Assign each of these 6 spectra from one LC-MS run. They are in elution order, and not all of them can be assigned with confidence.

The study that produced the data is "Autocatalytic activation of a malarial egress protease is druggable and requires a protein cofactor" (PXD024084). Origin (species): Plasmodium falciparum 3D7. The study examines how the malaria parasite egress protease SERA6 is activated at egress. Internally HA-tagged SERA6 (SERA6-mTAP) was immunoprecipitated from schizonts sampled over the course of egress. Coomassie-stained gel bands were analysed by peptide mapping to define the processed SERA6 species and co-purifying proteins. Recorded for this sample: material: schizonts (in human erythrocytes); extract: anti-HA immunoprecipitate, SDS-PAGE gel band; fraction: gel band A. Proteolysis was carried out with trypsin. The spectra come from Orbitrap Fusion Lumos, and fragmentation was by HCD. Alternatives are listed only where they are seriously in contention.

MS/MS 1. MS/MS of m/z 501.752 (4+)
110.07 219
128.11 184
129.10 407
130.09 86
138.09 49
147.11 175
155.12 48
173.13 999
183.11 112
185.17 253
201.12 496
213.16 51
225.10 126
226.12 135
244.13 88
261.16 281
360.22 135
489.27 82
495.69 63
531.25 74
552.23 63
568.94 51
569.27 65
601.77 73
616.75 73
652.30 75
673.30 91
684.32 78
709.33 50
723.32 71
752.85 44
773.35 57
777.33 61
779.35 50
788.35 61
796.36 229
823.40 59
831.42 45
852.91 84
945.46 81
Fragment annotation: no assignments
Peptide call: not identified

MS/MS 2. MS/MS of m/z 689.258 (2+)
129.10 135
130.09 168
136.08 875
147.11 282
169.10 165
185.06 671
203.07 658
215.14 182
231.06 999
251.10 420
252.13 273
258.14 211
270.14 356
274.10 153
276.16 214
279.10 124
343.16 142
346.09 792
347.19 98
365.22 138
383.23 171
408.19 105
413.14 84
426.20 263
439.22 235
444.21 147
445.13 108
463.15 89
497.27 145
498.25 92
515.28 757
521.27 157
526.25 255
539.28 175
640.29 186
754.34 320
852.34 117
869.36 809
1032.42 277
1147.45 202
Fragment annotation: {"147.11": "y(1)", "276.16": "y(2)", "439.22": "y(3)", "526.25": "y(4)", "640.29": "y(5)", "754.34": "y(6)", "869.36": "y(7)", "1032.42": "y(8)", "1147.45": "y(9)", "231.06": "b(2)", "346.09": "b(3)", "129.10": "y(1)-H2O", "130.09": "y(1)-NH3", "258.14": "y(2)-H2O", "852.34": "y(7)-NH3", "203.07": "a(2)", "251.10": "int. SY", "279.10": "int. DY", "136.08": "immonium Y"}
Peptide call: DDDYDNNSYEK
Posterior probability: 99%
Other possibilities: none
Molecular formula: C56H76N14O27
Bonds covered: 9 of 10
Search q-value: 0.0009

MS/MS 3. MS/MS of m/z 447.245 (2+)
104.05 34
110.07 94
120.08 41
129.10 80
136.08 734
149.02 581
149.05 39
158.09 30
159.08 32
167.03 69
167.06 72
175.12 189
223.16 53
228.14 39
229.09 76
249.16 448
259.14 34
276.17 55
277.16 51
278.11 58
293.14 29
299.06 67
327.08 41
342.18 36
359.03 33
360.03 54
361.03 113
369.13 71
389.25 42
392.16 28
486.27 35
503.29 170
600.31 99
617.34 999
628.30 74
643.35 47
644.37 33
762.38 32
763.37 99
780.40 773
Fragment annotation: {"175.12": "y(1)", "276.17": "y(2)", "389.25": "y(3)", "503.29": "y(4)", "617.34": "y(5)", "780.40": "y(6)", "277.16": "b(2)", "158.09": "y(1)-NH3", "486.27": "y(4)-NH3", "763.37": "y(6)-NH3", "259.14": "b(2)-H2O", "600.31": "b(5)-H2O", "249.16": "a(2)", "228.14": "int. NL", "229.09": "int. NN", "278.11": "int. YN", "342.18": "int. NNL", "392.16": "int. YNN", "136.08": "immonium Y"}
Peptide call: IYNNLTR
Posterior probability: 99%
Other possibilities: none
Molecular formula: C39H64N12O12
Bonds covered: 6 of 6
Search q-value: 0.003

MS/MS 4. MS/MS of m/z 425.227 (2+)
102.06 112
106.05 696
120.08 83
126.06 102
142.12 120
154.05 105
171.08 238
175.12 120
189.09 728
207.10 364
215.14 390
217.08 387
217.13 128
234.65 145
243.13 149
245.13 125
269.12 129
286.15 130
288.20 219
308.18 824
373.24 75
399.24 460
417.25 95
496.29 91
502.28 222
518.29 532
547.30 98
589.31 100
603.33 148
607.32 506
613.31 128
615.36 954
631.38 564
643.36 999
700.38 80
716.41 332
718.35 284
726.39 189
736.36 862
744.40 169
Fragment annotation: {"106.05": "y(1)", "207.10": "y(2)", "607.32": "y(5)", "736.36": "y(6)", "243.13": "b(2)", "399.24": "b(3)", "496.29": "b(4)", "643.36": "b(5)", "744.40": "b(6)", "189.09": "y(2)-H2O", "589.31": "y(5)-H2O", "718.35": "y(6)-H2O", "726.39": "b(6)-H2O", "215.14": "a(2)", "615.36": "a(5)", "716.41": "a(6)", "217.13": "int. PF-CO", "245.13": "int. PF", "286.15": "int. ER", "502.28": "int. RPFT", "102.06": "immonium E", "120.08": "immonium F"}
Peptide call: LERPFTS
Posterior probability: 99%
Other possibilities: none
Molecular formula: C38H60N10O12
Bonds covered: 6 of 6
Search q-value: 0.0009

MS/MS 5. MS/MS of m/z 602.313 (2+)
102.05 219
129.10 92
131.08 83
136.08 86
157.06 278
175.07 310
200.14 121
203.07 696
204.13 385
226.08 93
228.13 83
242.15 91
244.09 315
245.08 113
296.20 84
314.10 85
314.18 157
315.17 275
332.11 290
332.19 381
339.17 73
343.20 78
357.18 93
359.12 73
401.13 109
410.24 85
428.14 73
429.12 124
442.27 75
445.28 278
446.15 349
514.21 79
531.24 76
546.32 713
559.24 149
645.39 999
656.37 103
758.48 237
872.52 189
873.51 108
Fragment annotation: {"204.13": "y(2)", "332.19": "y(3)", "445.28": "y(4)", "546.32": "y(5)", "645.39": "y(6)", "758.48": "y(7)", "872.52": "y(8)", "203.07": "b(2)", "332.11": "b(3)", "446.15": "b(4)", "559.24": "b(5)", "129.10": "y(1)-H2O", "314.18": "y(3)-H2O", "315.17": "y(3)-NH3", "314.10": "b(3)-H2O", "428.14": "b(4)-H2O", "429.12": "b(4)-NH3", "175.07": "a(2)", "531.24": "a(5)", "200.14": "int. NI-CO", "226.08": "int. EN-H2O", "228.13": "int. NI", "242.15": "int. LQ", "244.09": "int. EN", "245.08": "int. DE", "339.17": "int. ENI-H2O", "343.20": "int. TLQ", "357.18": "int. ENI", "359.12": "int. DEN", "442.27": "int. VTLQ", "102.05": "immonium E"}
Peptide call: SDENIVTLQGK
Posterior probability: 99%
Other possibilities: none
Molecular formula: C50H86N14O20
Bonds covered: 8 of 10
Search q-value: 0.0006

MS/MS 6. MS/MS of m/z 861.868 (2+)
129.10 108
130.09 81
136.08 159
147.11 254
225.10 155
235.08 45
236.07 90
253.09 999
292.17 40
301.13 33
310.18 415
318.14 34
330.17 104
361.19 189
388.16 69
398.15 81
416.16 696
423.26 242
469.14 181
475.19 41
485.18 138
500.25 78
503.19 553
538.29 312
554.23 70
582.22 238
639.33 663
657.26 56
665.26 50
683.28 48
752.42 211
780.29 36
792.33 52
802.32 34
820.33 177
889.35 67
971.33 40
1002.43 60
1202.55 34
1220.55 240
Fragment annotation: {"147.11": "y(1)", "310.18": "y(2)", "423.26": "y(3)", "538.29": "y(4)", "639.33": "y(5)", "752.42": "y(6)", "1220.55": "y(10)", "253.09": "b(2)", "416.16": "b(3)", "503.19": "b(4)", "657.26": "b(6)", "820.33": "b(7)", "971.33": "b(8)", "129.10": "y(1)-H2O", "130.09": "y(1)-NH3", "292.17": "y(2)-H2O", "235.08": "b(2)-H2O", "398.15": "b(3)-H2O", "485.18": "b(4)-H2O", "802.32": "b(7)-H2O", "225.10": "a(2)", "388.16": "a(3)", "475.19": "a(4)", "792.33": "a(7)", "301.13": "int. HY", "318.14": "int. PGY", "330.17": "int. LTD", "469.14": "int. PGYC[+47.9847]", "582.22": "int. PGYC[+47.9847]L", "136.08": "immonium Y"}
Peptide call: DHYSPGYC[+47.9847]LTDLYK
Posterior probability: 90%
Other possibilities: none
Molecular formula: C76H107N17O27S
Bonds covered: 11 of 13